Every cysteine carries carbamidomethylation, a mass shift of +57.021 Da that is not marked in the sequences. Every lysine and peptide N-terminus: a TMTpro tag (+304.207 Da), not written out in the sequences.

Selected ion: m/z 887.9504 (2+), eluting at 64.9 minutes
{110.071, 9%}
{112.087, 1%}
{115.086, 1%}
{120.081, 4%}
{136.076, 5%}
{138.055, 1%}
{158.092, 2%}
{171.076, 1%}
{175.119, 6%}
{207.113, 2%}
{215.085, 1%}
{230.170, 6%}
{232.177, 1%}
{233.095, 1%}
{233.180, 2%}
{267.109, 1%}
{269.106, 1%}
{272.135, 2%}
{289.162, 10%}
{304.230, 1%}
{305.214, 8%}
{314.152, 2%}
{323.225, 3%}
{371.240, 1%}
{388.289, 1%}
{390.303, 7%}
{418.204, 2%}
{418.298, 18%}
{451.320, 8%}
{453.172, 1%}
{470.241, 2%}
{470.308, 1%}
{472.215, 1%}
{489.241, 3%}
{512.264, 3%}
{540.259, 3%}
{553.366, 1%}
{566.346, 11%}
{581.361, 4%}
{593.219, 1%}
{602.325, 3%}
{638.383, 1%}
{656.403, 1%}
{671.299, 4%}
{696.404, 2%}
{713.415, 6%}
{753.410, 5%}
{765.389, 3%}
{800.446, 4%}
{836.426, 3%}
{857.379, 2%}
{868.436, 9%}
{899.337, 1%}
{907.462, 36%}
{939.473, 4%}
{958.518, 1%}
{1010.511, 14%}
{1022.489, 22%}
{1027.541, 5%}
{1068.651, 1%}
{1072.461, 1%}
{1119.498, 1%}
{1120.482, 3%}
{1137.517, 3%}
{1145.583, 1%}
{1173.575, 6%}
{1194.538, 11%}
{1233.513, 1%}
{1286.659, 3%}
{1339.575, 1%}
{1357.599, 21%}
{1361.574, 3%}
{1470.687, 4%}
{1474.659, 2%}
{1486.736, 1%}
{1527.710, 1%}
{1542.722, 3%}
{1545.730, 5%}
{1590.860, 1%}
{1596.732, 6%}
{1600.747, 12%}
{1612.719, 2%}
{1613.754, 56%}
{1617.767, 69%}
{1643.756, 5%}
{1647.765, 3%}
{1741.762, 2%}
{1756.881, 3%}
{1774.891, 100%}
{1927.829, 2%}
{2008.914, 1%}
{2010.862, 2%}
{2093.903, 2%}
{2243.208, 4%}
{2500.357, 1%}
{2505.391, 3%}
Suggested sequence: LYGDDAAYLAEGGR
Reliability: high
Molecular formula: C72[13C]7H120N18[15N]2O26 | Precursor error: +0.2 ppm | Protein: TIAM Rac1 associated GEF 1 (Tiam1, A0ABK0LCY7) | Position in protein: 153-166 | Species: Rattus norvegicus | Observed mass: 1773.886 Da
Explained peaks: precursor = 1774.891, y9 = 907.462, y10 = 1022.489, y13 = 1357.599, b1 = 418.298, b7 = 1010.511, y12 = 1194.538, y3 = 289.162, b5 = 868.436, intact tag = 305.214, a1 = 390.303, b8 = 1173.575, y1 = 175.119, imm Y = 136.076, b4 = 753.410, b2 = 581.361, b6 = 939.473, y8 = 836.426, y5 = 489.241, y7 = 765.389, y6 = 602.325, y11 = 1137.517, y11-NH3 = 1120.482, b9 = 1286.659, y1-NH3 = 158.092, y4 = 418.204, y3-NH3 = 272.135, b11 = 1486.736, y5-NH3 = 472.215, a8 = 1145.583, a2 = 553.366, imm R-NH3 = 112.087, y11-H2O = 1119.498, b3 = 638.383

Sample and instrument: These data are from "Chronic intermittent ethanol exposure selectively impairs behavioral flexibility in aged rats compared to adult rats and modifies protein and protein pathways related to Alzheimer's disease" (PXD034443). The sample derives from Rattus norvegicus. Recorded for this sample: material: hippocampus; time: young adult (8 weeks old at start); tmt mix: ethanol gavage and water gavage rats; fraction: 17. The enzyme used for digestion was trypsin. Data acquired on Q Exactive HF.